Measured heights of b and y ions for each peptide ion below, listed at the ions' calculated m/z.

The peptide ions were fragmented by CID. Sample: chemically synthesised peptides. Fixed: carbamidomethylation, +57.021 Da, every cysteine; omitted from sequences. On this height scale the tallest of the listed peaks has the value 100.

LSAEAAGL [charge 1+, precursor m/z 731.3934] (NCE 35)
260.1605 (1.0%) = y3
272.1605 (8.0%) = b3
331.1976 (6.0%) = y4
401.2031 (9.0%) = b4
460.2402 (6.0%) = y5
472.2402 (28.0%) = b5
531.2773 (10.0%) = y6
543.2773 (100.0%) = b6
600.2988 (49.0%) = b7
618.3093 (3.0%) = y7

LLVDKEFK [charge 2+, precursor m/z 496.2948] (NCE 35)
147.1128 (2.0%) = y1
227.1754 (31.0%) = b2
276.1630 (7.0%) = y4(2+)
294.1812 (48.0%) = y2
326.2438 (5.0%) = b3
349.7078 (2.0%) = b6(2+)
383.2107 (36.0%) = y6(2+)
423.2238 (11.0%) = y3
439.7527 (41.0%) = y7(2+)
441.2708 (9.0%) = b4
551.3188 (16.0%) = y4
569.3657 (7.0%) = b5
666.3457 (30.0%) = y5
698.4083 (51.0%) = b6
765.4141 (100.0%) = y6
845.4767 (7.0%) = b7
878.4982 (7.0%) = y7

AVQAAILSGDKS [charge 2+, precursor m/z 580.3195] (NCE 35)
234.1448 (8.0%) = y2
299.1714 (14.0%) = b3
349.1718 (3.0%) = y3
370.2085 (21.0%) = b4
395.7189 (1.0%) = y8(2+)
406.1932 (32.0%) = y4
441.2456 (46.0%) = b5
493.2253 (59.0%) = y5
495.2667 (3.0%) = y10(2+)
527.7982 (74.0%) = b11(2+)
544.8010 (15.0%) = y11(2+)
554.3297 (100.0%) = b6
606.3093 (18.0%) = y6
667.4138 (81.0%) = b7
719.3934 (21.0%) = y7
754.4457 (53.0%) = b8
790.4305 (22.0%) = y8
811.4672 (6.0%) = b9
861.4677 (29.0%) = y9
926.4942 (37.0%) = b10
1054.5891 (35.0%) = b11